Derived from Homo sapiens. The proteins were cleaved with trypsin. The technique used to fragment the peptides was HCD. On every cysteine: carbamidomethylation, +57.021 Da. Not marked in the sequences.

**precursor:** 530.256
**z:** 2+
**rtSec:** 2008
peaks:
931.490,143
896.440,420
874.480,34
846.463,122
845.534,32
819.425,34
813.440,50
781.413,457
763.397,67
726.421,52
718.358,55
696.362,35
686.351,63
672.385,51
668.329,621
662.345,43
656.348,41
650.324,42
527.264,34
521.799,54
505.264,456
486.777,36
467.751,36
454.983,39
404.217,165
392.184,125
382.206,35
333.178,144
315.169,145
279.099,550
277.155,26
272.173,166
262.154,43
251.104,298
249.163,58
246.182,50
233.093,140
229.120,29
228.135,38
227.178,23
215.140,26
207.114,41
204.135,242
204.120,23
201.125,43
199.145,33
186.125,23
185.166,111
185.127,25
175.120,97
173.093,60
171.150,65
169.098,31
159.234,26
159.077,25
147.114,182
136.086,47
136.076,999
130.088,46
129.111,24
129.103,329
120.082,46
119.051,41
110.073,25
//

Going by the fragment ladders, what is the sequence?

Given a precursor m/z of 530.256 and a charge of 2+, the neutral mass equals 1058.497 Da.

Start at 19.018 (water plus a proton) and follow the y series from the C-terminus:
y1 147.114: +128.096 = K
y2 204.135: +57.021 = G
y3 333.178: +129.043 = E
y4 404.217: +71.039 = A
y5 505.264: +101.047 = T
y6 668.329: +163.065 = Y
y7 781.413: +113.084 = L/I
y8 896.440: +115.027 = a mass that would fit D
Whole peptide (MH+) minus the last y ion: 163.06 = Y

b ladder, read from the N-terminal end, beginning with a proton (1.007):
b2 279.099: +278.092 = a gap that fits D + Y, or F + M, or M + M(+15.99) (order open)
b3 392.184: +113.085 = L/I

The steps fix Y[gap 115.027]LYTAEGK, where a mass stands for residues that they leave open. L is written for L/I.

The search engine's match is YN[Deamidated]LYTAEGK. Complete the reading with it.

N[Deamidated] accounts for the 115.027 gap (calc. 115.027).
Peptide mass: 1058.492 Da (calculated).

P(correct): 0.99
Annotated peaks: 147.114 [y1] | 204.135 [y2] | 333.178 [y3] | 404.217 [y4] | 505.264 [y5] | 668.329 [y6] | 781.413 [y7] | 896.440 [y8] | 279.099 [b2] | 392.184 [b3] | 129.103 [y1-H2O] | 130.088 [y1-NH3] | 186.125 [y2-H2O] | 315.169 [y3-H2O] | 650.324 [y6-H2O] | 763.397 [y7-H2O] | 382.206 [y7-H2O++] | 251.104 [a2] | 173.093 [int(TA)] | 201.125 [int(N[Deamidated]L-CO)] | 229.120 [int(N[Deamidated]L)] | 249.163 [int(LY-CO)] | 277.155 [int(LY)] | 136.076 [imm. Y]